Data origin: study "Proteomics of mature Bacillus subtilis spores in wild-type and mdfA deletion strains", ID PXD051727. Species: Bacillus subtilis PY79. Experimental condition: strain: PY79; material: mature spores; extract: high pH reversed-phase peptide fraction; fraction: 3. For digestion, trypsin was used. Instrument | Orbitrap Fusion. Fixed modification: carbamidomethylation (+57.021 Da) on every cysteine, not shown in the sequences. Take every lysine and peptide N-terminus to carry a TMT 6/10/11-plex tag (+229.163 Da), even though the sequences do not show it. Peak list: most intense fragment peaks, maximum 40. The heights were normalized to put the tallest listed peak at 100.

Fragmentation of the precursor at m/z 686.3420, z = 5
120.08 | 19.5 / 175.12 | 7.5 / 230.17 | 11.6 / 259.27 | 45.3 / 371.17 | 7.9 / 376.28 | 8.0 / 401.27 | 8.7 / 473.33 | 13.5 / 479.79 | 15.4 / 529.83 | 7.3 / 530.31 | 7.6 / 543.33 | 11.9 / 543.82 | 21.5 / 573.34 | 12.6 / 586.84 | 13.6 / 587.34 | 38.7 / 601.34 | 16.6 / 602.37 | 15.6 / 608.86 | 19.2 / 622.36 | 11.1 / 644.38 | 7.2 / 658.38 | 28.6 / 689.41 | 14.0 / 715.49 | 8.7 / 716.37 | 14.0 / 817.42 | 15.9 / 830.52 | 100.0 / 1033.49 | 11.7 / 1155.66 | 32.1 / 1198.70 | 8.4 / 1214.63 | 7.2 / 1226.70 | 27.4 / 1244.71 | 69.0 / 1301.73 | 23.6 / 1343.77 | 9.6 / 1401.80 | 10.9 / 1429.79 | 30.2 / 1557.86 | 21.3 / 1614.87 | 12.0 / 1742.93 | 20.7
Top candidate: KQN(deam)QQSAGQQGQFGTEFASETDAQQVR, probability 0.95
Modifications: deamidation on N3
Theoretical neutral mass: 3426.6806 Da
Error: -2.0 ppm
Protein: Small, acid-soluble spore protein gamma-type (sspE, P07784)
Residues: 44-70
Species: Bacillus subtilis
Neutral mass: 3426.674 Da
Matched peaks:
| m/z | ion |
|---|---|
| 120.08 | immonium F |
| 175.12 | y1 |
| 230.17 | tag ion |
| 371.17 | internal-GQQG |
| 479.79 | b4^2+ |
| 530.31 | y4 |
| 543.82 | b5^2+ |
| 587.34 | b6^2+ |
| 601.34 | y5 |
| 715.49 | b2 |
| 716.37 | y6 |
| 817.42 | y7 |
| 830.52 | b3 |
| 1033.49 | y9 |
| 1155.66 | b6-18 |
| 1226.70 | b7-18 |
| 1244.71 | b7 |
| 1301.73 | b8 |
| 1401.80 | a9 |
| 1429.79 | b9 |
| 1557.86 | b10 |
| 1614.87 | b11 |
| 1742.93 | b12 |